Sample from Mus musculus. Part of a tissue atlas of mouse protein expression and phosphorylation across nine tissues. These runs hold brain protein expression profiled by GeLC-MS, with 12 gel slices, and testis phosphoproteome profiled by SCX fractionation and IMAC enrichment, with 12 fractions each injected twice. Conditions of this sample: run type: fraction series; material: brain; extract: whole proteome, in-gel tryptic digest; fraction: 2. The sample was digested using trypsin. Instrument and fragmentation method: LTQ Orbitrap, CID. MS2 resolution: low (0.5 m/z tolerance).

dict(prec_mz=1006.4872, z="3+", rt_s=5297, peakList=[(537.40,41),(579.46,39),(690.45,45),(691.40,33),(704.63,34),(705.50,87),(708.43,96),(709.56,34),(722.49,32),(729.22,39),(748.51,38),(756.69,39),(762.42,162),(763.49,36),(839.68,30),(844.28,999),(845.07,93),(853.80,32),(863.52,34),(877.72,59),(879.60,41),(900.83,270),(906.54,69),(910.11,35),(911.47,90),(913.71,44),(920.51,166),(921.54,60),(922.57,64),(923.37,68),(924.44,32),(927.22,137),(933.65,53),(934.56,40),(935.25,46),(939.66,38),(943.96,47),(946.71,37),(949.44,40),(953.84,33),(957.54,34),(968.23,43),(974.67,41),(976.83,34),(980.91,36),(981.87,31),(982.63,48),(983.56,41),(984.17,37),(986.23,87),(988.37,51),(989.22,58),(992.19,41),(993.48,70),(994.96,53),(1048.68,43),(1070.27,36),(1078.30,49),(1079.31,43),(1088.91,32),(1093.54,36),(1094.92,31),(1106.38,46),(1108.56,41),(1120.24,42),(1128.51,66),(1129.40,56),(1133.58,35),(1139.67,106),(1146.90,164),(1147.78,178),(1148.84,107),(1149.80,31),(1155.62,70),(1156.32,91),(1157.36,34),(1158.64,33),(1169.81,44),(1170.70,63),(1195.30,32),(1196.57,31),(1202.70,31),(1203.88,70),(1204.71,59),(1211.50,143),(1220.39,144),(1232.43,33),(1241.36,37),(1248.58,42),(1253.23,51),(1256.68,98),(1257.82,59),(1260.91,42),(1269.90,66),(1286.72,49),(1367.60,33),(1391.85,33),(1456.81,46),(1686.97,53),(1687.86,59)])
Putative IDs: {"TAC[+57.0215]FVEPAPDVVAVLDSVVQGTGPAC[+71.0371]ESK": "very low, 35%"}
Ions assigned: 537.40 [y4], 579.46 [b5], 705.50 [y6], 708.43 [b6], 709.56 [b6+i], 762.42 [y7], 763.49 [y7+i], 863.52 [y8], 920.51 [y9], 921.54 [y9+i], 927.22 [b18-H2O(2+)], 1048.68 [y10], 1146.90 [y23-H2O(2+)], 1147.78 [y11], 1148.84 [y11+i], 1211.50 [y24-H2O(2+)], 1220.39 [y24(2+)], 1286.72 [b12], 1456.81 [b14]